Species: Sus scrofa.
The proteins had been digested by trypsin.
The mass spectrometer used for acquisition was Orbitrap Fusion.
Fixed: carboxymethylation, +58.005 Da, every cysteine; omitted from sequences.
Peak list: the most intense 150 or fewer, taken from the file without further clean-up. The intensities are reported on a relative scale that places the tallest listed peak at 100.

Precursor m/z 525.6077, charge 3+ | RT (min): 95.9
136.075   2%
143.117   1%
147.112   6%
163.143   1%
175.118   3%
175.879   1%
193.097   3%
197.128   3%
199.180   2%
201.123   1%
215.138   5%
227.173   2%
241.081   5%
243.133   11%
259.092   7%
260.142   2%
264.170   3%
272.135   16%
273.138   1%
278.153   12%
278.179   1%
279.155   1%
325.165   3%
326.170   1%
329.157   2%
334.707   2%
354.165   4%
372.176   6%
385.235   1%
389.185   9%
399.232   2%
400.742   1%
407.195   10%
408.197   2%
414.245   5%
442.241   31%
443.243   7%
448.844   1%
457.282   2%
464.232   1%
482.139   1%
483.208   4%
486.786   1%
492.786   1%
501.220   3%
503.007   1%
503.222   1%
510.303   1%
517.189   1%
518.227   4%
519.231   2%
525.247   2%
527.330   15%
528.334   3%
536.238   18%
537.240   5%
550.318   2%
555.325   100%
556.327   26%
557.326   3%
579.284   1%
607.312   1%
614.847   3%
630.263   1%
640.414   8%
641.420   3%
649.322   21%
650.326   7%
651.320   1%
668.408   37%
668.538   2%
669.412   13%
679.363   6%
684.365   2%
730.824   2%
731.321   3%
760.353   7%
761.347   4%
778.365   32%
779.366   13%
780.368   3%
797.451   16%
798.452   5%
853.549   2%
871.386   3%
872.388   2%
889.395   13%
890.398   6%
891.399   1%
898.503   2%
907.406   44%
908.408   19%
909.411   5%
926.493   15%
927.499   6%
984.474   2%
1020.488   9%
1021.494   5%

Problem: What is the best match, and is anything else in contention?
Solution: RN[+0.9840]GLLLEELEEMK - 0.99

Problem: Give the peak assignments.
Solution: 147.112 [y1]; 199.180 [internal LL-CO]; 215.138 [internal LE-CO]; 227.173 [internal LL]; 241.081 [internal EE-H2O]; 243.133 [internal LE]; 259.092 [internal EE]; 260.142 [y2-H2O]; 272.135 [b2]; 273.138 [b2 isotope]; 278.153 [y2]; 279.155 [y2 isotope]; 325.165 [y5++]; 329.157 [b3]; 334.707 [b6++]; 354.165 [internal LEE-H2O]; 372.176 [internal LEE]; 389.185 [y3-H2O]; 399.232 [b7++]; 407.195 [y3]; 408.197 [y3 isotope]; 414.245 [a4]; 442.241 [b4]; 443.243 [b4 isotope]; 501.220 [internal EELE]; 518.227 [y4-H2O]; 519.231 [y4-H2O isotope]; 527.330 [a5]; 528.334 [a5 isotope]; 536.238 [y4]; 537.240 [y4 isotope]; 555.325 [b5]; 556.327 [b5 isotope]; 557.326 [b5 2nd isotope]; 640.414 [a6]; 641.420 [a6 isotope]; 649.322 [y5]; 650.326 [y5 isotope]; 668.408 [b6]; 669.412 [b6 isotope]; 760.353 [y6-H2O]; 778.365 [y6]; 779.366 [y6 isotope]; 780.368 [y6 2nd isotope]; 797.451 [b7]; 798.452 [b7 isotope]; 889.395 [y7-H2O]; 890.398 [y7-H2O isotope]; 891.399 [y7-H2O 2nd isotope]; 898.503 [a8]; 907.406 [y7]; 908.408 [y7 isotope]; 909.411 [y7 2nd isotope]; 926.493 [b8]; 927.499 [b8 isotope]; 1020.488 [y8]; 1021.494 [y8 isotope]

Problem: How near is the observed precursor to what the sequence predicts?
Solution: m/z (calc) = 525.6080; error = -0.6 ppm.

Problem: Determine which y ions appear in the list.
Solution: y1, y2, y3, y4, y5, y6, y7 and y8.

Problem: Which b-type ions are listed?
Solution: b2, b3, b4, b5, b6, b7 and b8.

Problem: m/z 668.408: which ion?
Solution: Ion: b6. m/z: 668.408. Corresponds to the first 6 residues (RNGLLL), charge 1+.